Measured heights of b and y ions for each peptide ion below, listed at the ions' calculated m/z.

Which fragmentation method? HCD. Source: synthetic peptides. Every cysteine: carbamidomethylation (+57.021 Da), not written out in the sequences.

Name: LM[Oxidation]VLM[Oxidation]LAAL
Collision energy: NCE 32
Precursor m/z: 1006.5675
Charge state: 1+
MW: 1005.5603
# M/Z, I, annotation
203.139, 2, y2
261.127, 88, b2
360.195, 100, b3
387.260, 1, y4
473.279, 43, b4
534.296, 6, y5
620.315, 45, b5
647.380, 1, y6
733.399, 18, b6
804.436, 15, b7
875.473, 7, b8
END

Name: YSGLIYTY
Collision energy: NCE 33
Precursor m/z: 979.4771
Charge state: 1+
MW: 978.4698
# M/Z, I, annotation
182.081, 7, y1
251.103, 17, b2
283.129, 30, y2
308.124, 68, b3
421.208, 100, b4
446.192, 6, y3
534.292, 28, b5
697.356, 5, b6
798.403, 2, b7
END

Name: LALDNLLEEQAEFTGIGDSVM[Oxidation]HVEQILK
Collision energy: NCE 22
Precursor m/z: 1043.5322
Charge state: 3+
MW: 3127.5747
# M/Z, I, annotation
185.128, 7, b2
413.239, 4, b4
527.282, 8, b5
640.366, 25, b6
686.350, 5, y12^2+
753.451, 12, b7
771.403, 6, y14^2+
882.493, 6, b8
895.461, 14, y16^2+
959.983, 21, y17^2+
995.501, 32, y18^2+
1011.536, 14, b9
1059.530, 36, y19^2+
1124.052, 52, y20^2+
1188.573, 100, y21^2+
1245.115, 91, y22^2+
1301.657, 19, y23^2+
1358.679, 20, y24^2+
1416.192, 19, y25^2+
1472.734, 14, y26^2+
END

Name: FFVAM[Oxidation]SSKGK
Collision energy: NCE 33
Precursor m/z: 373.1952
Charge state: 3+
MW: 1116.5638
# M/Z, I, annotation
147.113, 23, y1
204.134, 40, y2
253.650, 2, y5^2+
295.144, 21, b2
327.168, 31, y6^2+
332.229, 29, y3
362.687, 55, y7^2+
394.213, 6, b3
412.221, 13, y8^2+
419.261, 29, y4
465.250, 2, b4
485.755, 3, y9^2+
506.293, 100, y5
653.329, 48, y6
724.366, 72, y7
823.434, 5, y8
END

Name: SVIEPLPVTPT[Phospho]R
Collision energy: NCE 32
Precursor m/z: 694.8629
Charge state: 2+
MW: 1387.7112
# M/Z, I, annotation
175.119, 9, y1
187.108, 46, b2
300.192, 41, b3
375.681, 14, y6^2+
429.234, 14, b4
453.186, 6, y3
480.749, 9, y8^2+
526.287, 5, b5
554.233, 8, y4
639.371, 3, b6
750.355, 54, y6
960.491, 100, y8
1089.534, 3, y9
1202.618, 7, y10
END

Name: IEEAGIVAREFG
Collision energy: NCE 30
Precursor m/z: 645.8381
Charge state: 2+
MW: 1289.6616
# M/Z, I, annotation
223.108, 10, y2
243.134, 100, b2
372.177, 37, b3
443.214, 8, b4
470.267, 3, b9^2+
500.235, 14, b5
508.251, 14, y4
579.289, 46, y5
613.319, 9, b6
678.357, 93, y6
791.441, 23, y7
848.462, 90, y8
919.500, 56, y9
939.526, 4, b9
1048.542, 82, y10
1068.568, 8, b10
1177.585, 22, y11
END

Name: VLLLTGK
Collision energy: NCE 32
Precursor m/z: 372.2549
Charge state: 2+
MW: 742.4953
# M/Z, I, annotation
147.113, 17, y1
204.134, 43, y2
213.160, 29, b2
305.182, 100, y3
418.266, 41, y4
531.350, 62, y5
644.434, 26, y6
END